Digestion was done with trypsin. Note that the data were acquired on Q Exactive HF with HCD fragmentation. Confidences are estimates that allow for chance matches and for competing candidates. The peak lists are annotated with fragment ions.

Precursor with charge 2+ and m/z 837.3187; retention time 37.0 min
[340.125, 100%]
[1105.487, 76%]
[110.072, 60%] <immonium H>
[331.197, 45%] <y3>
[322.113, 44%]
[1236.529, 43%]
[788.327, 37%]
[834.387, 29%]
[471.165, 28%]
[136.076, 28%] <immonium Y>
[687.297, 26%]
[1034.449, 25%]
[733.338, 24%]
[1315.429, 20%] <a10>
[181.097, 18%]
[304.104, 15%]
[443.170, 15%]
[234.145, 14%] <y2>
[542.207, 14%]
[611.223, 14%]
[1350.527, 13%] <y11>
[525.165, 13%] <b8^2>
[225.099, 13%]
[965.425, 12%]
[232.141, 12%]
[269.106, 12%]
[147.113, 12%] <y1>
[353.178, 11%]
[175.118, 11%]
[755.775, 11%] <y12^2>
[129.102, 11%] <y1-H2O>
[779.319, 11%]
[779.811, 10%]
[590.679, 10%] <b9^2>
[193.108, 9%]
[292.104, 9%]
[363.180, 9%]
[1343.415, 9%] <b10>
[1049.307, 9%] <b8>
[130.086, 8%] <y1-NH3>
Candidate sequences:
1) YC(cam)GYC(cam)GHEMYPSK plus a sodium ion in place of a proton (+21.982 Da), site not determined (prob. 0.90)
Measured neutral mass: 1672.623 Da